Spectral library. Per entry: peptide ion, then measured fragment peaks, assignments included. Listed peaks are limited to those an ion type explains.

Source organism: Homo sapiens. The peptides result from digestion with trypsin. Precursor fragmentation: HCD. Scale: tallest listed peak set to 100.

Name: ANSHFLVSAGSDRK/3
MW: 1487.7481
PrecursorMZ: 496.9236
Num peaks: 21
110.072 19 immonium H
120.081 15 immonium F
129.103 18 y(1)-H2O
130.086 18 y(1)-NH3
147.113 23 y(1)
186.087 12 b(2)
258.145 10 int. VSA
281.650 14 y(5)²⁺
303.214 23 y(2)
317.169 16 y(6)²⁺
360.685 13 y(7)²⁺
410.178 10 b(4)
505.273 21 y(4)
557.247 31 b(5)
562.294 100 y(5)
633.332 52 y(6)
670.331 54 b(6)
720.364 81 y(7)
769.399 15 b(7)
819.432 13 y(8)
838.422 13 b(8)-H2O
Estimated confidence: firm

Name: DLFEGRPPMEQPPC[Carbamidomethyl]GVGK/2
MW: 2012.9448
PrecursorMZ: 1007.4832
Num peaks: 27
120.081 7 immonium F
129.102 9 y(1)-H2O
147.113 5 y(1)
186.123 4 y(2)-H2O
201.124 5 a(2)
204.134 37 y(2)
229.118 9 b(2)
303.201 6 y(3)
315.113 5 int. PC[Carbamidomethyl]G
360.223 9 y(4)
412.162 8 int. PPC[Carbamidomethyl]G
511.232 16 int. PPC[Carbamidomethyl]GV
520.259 6 y(5)
617.304 9 y(6)
714.362 92 y(7)
718.356 61 b(6)
755.366 6 y(14)²⁺
825.404 6 y(8)-NH3
949.956 6 y(17)²⁺
998.962 10 p-NH3²⁺
1172.545 30 b(10)
1272.597 25 a(11)
1296.603 35 y(12)
1300.604 100 b(11)
1509.710 7 y(14)
1654.747 7 b(14)
1810.797 8 b(16)
Estimated confidence: firm

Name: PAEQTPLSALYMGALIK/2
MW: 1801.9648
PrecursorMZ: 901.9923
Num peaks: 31
101.071 9 immonium Q
102.056 8 immonium E
129.102 18 y(1)-H2O
130.086 10 y(1)-NH3
136.076 19 immonium Y
141.102 20 a(2)
147.113 23 y(1)
169.097 37 b(2)
201.088 11 int. AE
240.098 9 int. EQ-H2O
242.150 8 int. GAL
258.109 10 int. EQ
270.145 8 a(3)
298.140 40 b(3)
359.156 7 int. EQT
398.205 9 a(4)
426.199 37 b(4)
499.249 7 a(5)
501.336 11 y(5)
509.235 33 b(5)-H2O
527.246 35 b(5)
632.377 9 y(6)
795.442 17 y(7)
892.977 10 p-H2O²⁺
893.493 14 p-NH3²⁺
908.520 9 y(8)
979.553 10 y(9)
1066.596 16 y(10)
1276.737 100 y(12)
1377.784 18 y(13)
1505.820 8 y(14)
Estimated confidence: firm

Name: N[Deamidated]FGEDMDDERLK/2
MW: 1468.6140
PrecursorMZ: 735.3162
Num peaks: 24
102.056 5 immonium E
120.081 48 immonium F
129.102 24 y(1)-H2O
147.113 8 y(1)
187.071 8 int. GE
235.108 100 a(2)
263.103 24 b(2)
302.100 5 int. GED
320.125 20 b(3)
416.299 5 y(3)
449.166 15 b(4)
511.235 5 y(8)²⁺
545.344 35 y(4)
604.267 21 y(10)²⁺
660.370 19 y(5)
677.801 18 y(11)²⁺
726.800 14 p-NH3²⁺
775.396 27 y(6)
906.438 36 y(7)
1004.429 5 y(8)-NH3
1021.458 40 y(8)
1150.509 5 y(9)
1190.510 5 y(10)-NH3
1207.525 40 y(10)
Estimated confidence: firm